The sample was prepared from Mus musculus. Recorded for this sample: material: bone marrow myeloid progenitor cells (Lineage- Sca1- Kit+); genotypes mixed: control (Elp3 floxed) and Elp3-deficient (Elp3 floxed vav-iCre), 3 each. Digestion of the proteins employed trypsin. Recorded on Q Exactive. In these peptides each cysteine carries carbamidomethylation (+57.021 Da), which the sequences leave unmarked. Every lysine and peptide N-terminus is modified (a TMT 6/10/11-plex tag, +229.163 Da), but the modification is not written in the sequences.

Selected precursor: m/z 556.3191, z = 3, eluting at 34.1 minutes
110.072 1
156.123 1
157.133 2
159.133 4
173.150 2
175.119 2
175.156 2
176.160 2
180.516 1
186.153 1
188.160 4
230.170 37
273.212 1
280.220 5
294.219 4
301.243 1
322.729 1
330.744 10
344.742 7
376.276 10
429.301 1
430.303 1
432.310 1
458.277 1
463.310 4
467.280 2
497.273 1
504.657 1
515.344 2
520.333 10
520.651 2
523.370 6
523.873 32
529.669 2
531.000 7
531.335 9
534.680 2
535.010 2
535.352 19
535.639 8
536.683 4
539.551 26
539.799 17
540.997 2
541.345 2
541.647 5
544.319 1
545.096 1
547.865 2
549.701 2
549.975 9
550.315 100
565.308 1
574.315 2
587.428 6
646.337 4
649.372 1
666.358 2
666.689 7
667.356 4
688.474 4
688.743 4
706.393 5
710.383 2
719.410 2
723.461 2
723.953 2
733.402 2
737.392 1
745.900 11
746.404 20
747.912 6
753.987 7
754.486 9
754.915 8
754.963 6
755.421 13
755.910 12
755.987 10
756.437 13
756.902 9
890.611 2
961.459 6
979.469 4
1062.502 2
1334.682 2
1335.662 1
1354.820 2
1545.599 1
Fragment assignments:
* 376.276 = y1 +K
* 463.310 = y2 +S
* 520.333 = y3 +G
* 649.372 = y4 +E
* 706.393 = y5 +G
* 979.469 = y7 +P[Oxidation]C
* 587.428 = b1 +K
* 294.219 = b1^2
* 688.474 = b2 +T
* 344.742 = b2^2
* 574.315 = b6^2
* 646.337 = b8^2 +GS
* 961.459 = y7-H2O
* 1062.502 = y8-H2O
* 565.308 = b6-H2O^2
* 550.315 = parent-H2O^3
* 230.170 = whole tag
Leading candidate: KTP[Oxidation]CGEGSK [0.75]